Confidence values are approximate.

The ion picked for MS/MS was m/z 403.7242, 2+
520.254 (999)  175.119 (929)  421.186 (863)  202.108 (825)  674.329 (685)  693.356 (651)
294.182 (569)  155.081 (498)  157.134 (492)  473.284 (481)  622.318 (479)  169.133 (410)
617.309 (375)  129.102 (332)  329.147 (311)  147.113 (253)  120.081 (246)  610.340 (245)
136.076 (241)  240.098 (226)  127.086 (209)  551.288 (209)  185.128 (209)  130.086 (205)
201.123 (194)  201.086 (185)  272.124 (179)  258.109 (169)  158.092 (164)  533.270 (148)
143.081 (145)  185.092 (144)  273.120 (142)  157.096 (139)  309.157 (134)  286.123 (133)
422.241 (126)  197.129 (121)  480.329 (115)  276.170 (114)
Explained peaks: {"147.113": "y1", "294.182": "y2", "422.241": "y3", "551.288": "y4", "622.318": "y5", "693.356": "y6", "185.128": "b2", "129.102": "y1-18", "130.086": "y1-17", "276.170": "y2-18", "533.270": "y4-18", "157.134": "a2", "272.124": "internal AAE", "329.147": "internal AEQ", "120.081": "imm(F)"}
Best match: LAAEQFK
ID confidence: 99%
Modifications: none; Monoisotopic mass: 805.4334 Da; Cleavages seen: 6 of 6; Precursor neutral mass: 805.434 Da
Probably mixed in: MGPVMDR/2 at m/z 403.19, with y1 175.119, b3 286.123, y3 421.186, y4 520.254, y5 617.309, y6 674.329

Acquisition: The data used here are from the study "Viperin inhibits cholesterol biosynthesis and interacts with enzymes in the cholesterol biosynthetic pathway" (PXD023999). This one is from Homo sapiens. HEK293T lysates immunoprecipitated with anti-FLAG M2 magnetic beads; on-bead reduction, chloroacetamide alkylation and trypsin digestion; C18 desalting; nano-LC on a 50 cm PepMap C18 column over 180 min; Orbitrap Fusion, data-dependent CID, Top speed. Conditions of this sample: strain: HEK293T; material: cells; genotype: 3x-FLAG-viperin overexpression; treatment: anti-FLAG pull-down; extract: anti-FLAG immunoprecipitation. The digest was prepared with trypsin. Run on Orbitrap Fusion, fragmented with HCD.